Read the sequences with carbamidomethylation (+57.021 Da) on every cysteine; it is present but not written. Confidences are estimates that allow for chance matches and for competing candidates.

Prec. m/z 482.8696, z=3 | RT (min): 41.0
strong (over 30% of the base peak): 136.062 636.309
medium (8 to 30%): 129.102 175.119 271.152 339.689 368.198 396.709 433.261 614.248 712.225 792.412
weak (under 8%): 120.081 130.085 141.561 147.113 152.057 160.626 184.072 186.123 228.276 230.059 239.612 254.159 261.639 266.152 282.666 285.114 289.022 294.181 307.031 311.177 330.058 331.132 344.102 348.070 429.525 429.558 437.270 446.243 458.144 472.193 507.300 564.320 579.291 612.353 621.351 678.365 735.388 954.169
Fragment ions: 120.08 is imm. F | 129.10 is y1-H2O | 130.09 is y1-NH3 | 147.11 is y1 | 261.64 is y6(2+) | 271.15 is b2 | 294.18 is y2 | 368.20 is y9(2+) | 579.29 is y7 | 614.25 is b5-H3PO4 | 636.31 is y8 | 712.23 is b5 | 735.39 is y9
Assignment: RNS[Phospho]CNVGGGGGGFK, probability 0.99
Modifications: phosphorylation on S3
Formula: C54H88N21O22PS
Theoretical neutral mass: 1445.5871 Da
Explained intensity: 32%
Stretches of unproven order: R1-N2, S3-N5

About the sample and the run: In terms of species, the sample is from Homo sapiens. The sample was digested using trypsin. Data were collected on Q Exactive.